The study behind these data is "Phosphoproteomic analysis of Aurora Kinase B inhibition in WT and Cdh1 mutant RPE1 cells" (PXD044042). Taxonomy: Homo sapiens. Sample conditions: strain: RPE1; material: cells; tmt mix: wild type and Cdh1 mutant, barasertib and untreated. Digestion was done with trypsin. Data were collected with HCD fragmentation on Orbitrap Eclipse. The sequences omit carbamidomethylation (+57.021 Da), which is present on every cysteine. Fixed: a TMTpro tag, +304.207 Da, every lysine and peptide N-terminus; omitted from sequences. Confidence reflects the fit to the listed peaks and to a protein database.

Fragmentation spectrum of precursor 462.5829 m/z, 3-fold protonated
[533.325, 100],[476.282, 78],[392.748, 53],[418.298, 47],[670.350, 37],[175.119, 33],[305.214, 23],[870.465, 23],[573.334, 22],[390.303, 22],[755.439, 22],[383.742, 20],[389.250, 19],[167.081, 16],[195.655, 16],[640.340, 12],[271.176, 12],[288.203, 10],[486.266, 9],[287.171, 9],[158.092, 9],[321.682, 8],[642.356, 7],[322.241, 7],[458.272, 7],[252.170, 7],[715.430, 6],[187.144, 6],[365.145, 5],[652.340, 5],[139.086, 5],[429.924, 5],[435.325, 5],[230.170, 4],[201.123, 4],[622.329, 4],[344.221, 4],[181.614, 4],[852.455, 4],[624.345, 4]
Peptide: IDIS[Phospho]PSTLR (very high, 99%)
Formula: C51[13C]7H102N13[15N]2O21P; Monoisotopic mass: 1384.7288 Da; Error: -1.4 ppm; Share of listed intensity explained: 66%; From protein: Bcl-2-associated transcription factor 1 (BCLAF1, Q9NYF8); Location: 655-663; Precursor neutral mass: 1384.727 Da
Explained peaks: 175.119 is y1, 288.203 is y2, 389.250 is y3, 476.282 is y4, 573.334 is y5, 287.171 is y5^2, 418.298 is b1, 533.325 is b2, 158.092 is y1-NH3, 271.176 is y2-NH3, 458.272 is y4-H2O, 642.356 is y6-H3PO4, 321.682 is y6-H3PO4^2, 755.439 is y7-H3PO4, 870.465 is y8-H3PO4, 715.430 is b4-H3PO4, 390.303 is a1, 429.924 is precursor-H3PO4^3, 305.214 is whole tag